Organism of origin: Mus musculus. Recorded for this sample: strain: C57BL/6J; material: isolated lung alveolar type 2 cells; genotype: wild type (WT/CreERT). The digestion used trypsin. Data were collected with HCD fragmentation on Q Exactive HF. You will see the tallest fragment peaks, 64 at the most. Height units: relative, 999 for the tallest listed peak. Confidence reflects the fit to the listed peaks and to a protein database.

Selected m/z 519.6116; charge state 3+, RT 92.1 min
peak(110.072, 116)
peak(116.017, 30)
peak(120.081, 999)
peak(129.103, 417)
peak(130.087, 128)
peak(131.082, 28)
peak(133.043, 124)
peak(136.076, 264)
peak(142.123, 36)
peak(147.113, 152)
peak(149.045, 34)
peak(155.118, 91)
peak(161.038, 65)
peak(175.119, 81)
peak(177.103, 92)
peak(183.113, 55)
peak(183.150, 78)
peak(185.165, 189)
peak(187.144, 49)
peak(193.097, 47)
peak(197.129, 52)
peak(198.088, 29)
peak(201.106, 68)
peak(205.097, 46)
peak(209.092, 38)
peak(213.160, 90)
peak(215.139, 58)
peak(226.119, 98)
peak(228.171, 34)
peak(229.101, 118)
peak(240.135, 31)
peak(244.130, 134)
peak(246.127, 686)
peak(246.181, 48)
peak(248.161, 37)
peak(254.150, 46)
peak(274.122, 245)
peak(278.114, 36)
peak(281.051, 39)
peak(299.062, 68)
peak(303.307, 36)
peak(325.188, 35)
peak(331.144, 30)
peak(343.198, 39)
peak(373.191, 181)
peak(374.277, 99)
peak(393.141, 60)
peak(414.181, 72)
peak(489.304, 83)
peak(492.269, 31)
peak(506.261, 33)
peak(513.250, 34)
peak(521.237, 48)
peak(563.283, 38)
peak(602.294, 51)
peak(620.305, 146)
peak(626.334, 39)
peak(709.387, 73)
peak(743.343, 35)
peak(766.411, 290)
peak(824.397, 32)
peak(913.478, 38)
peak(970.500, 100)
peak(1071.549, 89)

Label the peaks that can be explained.
y1 147.113, y2 246.181, y3 374.277, y4 489.304, y6 709.387, y7 766.411, y8 913.478, y9 970.500, y10 1071.549, b2 274.122, b3 373.191, y1-H2O 129.103, y1-NH3 130.087, y2-H2O 228.171, b6-H2O 626.334, a1 133.043, a2 246.127, internal GF-CO 177.103, internal LV-CO 185.165, internal LT-CO 187.144, internal LT-H2O 197.129, internal GF 205.097, internal LV 213.160, internal LT 215.139, internal DK 244.130, internal GGY 278.114, internal DKV 343.198, internal GGYD 393.141, internal YDKV 506.261, imm(F) 120.081, imm(Y) 136.076

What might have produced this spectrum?
- C(+57.02)LVLTGFGGYDKVK | very strong

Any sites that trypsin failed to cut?
Missed sites: 1, after K12.

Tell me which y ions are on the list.
y1, y2, y3, y4, y6, y7, y8, y9 and y10.

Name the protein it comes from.
Synaptic vesicle membrane protein VAT-1 homolog (Vat1, Q62465), residues 63 to 76.